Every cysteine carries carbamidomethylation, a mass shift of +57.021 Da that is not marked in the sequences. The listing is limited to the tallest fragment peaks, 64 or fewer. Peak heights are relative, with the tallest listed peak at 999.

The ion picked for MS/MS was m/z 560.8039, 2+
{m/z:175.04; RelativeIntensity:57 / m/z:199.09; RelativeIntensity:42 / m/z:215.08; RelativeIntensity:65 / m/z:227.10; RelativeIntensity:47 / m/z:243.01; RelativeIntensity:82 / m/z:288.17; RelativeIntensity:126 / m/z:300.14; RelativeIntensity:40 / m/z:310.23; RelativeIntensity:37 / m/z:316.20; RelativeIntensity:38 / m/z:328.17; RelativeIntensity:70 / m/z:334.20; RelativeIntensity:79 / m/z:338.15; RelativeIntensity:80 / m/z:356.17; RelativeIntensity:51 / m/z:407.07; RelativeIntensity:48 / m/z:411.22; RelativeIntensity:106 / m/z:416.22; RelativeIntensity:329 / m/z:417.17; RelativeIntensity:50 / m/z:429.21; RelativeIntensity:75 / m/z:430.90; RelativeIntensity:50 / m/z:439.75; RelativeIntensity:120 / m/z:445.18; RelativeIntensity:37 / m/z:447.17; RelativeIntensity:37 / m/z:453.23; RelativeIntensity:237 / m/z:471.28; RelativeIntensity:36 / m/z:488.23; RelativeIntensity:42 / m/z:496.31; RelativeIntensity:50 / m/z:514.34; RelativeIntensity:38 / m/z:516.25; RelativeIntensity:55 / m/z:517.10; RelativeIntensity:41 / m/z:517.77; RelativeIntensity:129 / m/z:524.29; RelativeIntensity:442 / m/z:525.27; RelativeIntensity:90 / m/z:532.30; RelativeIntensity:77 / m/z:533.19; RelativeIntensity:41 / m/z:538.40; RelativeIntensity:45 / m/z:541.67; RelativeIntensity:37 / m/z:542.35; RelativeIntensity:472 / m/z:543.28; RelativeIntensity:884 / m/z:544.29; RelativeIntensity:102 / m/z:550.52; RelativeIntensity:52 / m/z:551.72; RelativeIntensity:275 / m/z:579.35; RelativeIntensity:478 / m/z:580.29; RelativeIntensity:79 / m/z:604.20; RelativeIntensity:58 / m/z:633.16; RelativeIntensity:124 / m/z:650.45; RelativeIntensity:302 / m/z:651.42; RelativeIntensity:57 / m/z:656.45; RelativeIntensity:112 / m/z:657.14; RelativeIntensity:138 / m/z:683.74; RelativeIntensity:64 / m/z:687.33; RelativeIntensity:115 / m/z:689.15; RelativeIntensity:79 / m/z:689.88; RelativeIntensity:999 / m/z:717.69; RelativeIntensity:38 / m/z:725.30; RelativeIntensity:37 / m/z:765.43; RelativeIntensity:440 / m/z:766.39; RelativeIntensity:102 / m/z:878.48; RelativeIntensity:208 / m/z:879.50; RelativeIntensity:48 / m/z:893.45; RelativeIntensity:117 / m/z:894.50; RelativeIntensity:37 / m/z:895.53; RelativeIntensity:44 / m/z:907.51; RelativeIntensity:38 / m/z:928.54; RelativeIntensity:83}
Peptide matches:
1. ELLDAYQIR - 99%
PTMs: none; Precursor mass error: +0.7 ppm; Bonds covered: 8 of 8; Protein: DNA polymerase I (polA, A0A7V9Z4B5); Protein positions: 93-101; Observed mass: 1119.593 Da; Order not shown by the fragments: none
Interpreted peaks:
y1 175.04
a2 215.08
b2 243.01
y2 288.17
a3 328.17
b3-H2O 338.15
b3 356.17
y3 416.22
y3+i 417.17
y7²⁺ 439.75
b4-H2O 453.23
b4 471.28
y8²⁺ 496.31
a5 514.34
b5-H2O 524.29
b5-H2O+i 525.27
b5 542.35
precursor-H2O²⁺ 551.72
y4 579.35
y4+i 580.29
y5 650.45
y5+i 651.42
b6-H2O 687.33
y6 765.43
y6+i 766.39
y7 878.48
y7+i 879.50
b8-H2O 928.54

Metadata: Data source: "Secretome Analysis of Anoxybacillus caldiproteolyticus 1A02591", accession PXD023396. The sample was obtained from Thermaerobacillus caldiproteolyticus. Secreted proteases of a thermophilic deep-sea hydrothermal vent bacterium were surveyed to understand its role in organic nitrogen degradation. The strain was grown in casein medium and the culture supernatant proteome was analysed in a single run. Sample conditions: strain: 1A02591; material: culture supernatant (secretome); medium: casein medium (0.3% casein, 0.2% yeast extract, artificial seawater, pH 7.5); time: 12 h growth at 55°C; extract: TCA/acetone precipitated proteins, trypsin digest; genome: JAEILW000000000. Protease: trypsin. Fragment spectra were generated by CID and measured on LTQ Orbitrap Elite. Fragments were measured at unit resolution, so match them within 0.5 m/z.